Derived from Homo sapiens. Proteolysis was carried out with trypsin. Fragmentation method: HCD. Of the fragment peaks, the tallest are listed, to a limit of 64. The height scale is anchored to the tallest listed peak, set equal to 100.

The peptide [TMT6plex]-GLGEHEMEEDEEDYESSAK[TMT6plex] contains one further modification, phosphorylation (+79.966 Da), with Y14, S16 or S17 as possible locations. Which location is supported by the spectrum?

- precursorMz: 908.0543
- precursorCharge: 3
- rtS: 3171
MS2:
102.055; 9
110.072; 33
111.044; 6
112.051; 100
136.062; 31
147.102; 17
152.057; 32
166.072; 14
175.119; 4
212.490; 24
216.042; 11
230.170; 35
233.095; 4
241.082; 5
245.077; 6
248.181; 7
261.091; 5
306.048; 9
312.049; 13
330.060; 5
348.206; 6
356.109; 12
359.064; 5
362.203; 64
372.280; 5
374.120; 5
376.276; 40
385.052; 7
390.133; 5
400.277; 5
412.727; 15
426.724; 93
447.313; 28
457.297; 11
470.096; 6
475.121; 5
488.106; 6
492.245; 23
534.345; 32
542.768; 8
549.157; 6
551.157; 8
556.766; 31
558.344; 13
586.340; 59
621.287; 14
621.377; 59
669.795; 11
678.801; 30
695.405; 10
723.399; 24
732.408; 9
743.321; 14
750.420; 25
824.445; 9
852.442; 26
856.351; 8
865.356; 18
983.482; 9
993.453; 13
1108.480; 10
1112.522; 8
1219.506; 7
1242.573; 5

The assignment to Y14 agrees with y4 at 621.377 and y5 at 750.420, while the assignment to S16 does not. The fragment evidence, y3 at 534.345, y4 at 621.377 and y5 at 750.420, agrees with Y14 but not with S17. The modification resides on Y14; written in full, [TMT6plex]-GLGEHEMEEDEEDY[Phospho]ESSAK[TMT6plex].

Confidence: secure
What each peak is: [(426.724, "b6 2+"), (362.203, "b5 2+"), (586.340, "b4"), (621.377, "y4"), (376.276, "y1"), (230.170, "intact tag"), (110.072, "H immonium"), (534.345, "y3"), (556.766, "b8 2+"), (678.801, "b10 2+"), (447.313, "y2"), (852.442, "b6"), (750.420, "y5"), (723.399, "b5"), (492.245, "b7 2+"), (865.356, "b13 2+"), (743.321, "b11 2+"), (621.287, "b9 2+"), (558.344, "a4"), (993.453, "y6"), (356.109, "internal-EED-H2O"), (216.042, "Y(ph) immonium"), (669.795, "b10-H2O 2+"), (457.297, "b3"), (1108.480, "y7"), (695.405, "a5"), (102.055, "E immonium"), (824.445, "a6"), (983.482, "b7"), (732.408, "y5-H2O"), (856.351, "b13-H2O 2+"), (1112.522, "b8"), (1219.506, "y8-H2O"), (245.077, "internal-ED"), (470.096, "internal-EDY[Phospho]-H2O"), (488.106, "internal-EDY[Phospho]"), (359.064, "internal-DY[Phospho]"), (374.120, "internal-EED"), (400.277, "b2"), (261.091, "internal-EM"), (372.280, "a2"), (390.133, "internal-EME"), (233.095, "internal-EM-CO")]